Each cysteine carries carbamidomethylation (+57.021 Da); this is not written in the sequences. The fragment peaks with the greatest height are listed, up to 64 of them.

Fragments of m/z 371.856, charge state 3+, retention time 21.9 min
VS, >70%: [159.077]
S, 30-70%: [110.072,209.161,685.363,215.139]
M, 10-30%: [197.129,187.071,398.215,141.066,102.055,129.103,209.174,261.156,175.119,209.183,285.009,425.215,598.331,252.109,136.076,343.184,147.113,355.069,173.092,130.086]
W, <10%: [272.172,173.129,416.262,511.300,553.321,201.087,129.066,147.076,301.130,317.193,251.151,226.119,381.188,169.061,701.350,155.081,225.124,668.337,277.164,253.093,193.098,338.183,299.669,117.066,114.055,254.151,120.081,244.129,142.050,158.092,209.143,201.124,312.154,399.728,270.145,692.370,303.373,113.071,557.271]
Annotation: imm(E) 102.055; imm(H) 110.072; y1-H2O+ 129.103; y1-NH3+ 130.086; y1+ 147.113; a2+ 159.077; b2-H2O+ 169.061; int. AE-CO 173.092; int. LS-CO 173.129; b2+ 187.071; int. AE 201.087; int. LS 201.124; y2-NH3+ 244.129; int. LH 251.151; int. HN 252.109; y2+ 261.156; y5++ 299.669; int. SLH 338.183; y6++ 343.184; y3-NH3+ 381.188; y3+ 398.215; y7++ 399.728; int. SSLH 425.215; y4+ 511.300; y5+ 598.331; y6-NH3+ 668.337; y6+ 685.363
Match: DAELSSLHNK, probability 99%
PTMs: none; Chemical formula: C46H76N14O18; Monoisotopic mass: 1112.5462 Da; Matched intensity: 57%; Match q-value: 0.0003; Measured neutral mass: 1112.546 Da; Order not shown by the fragments: D1-A2

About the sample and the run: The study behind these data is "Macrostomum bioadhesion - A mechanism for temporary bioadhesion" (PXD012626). In terms of species, the sample is from Macrostomum lignano. Recorded for this sample: strain: DV1; material: tail tissue; extract: deglycosylated. The protease here was trypsin. MS instrument: Q Exactive | fragmentation: HCD.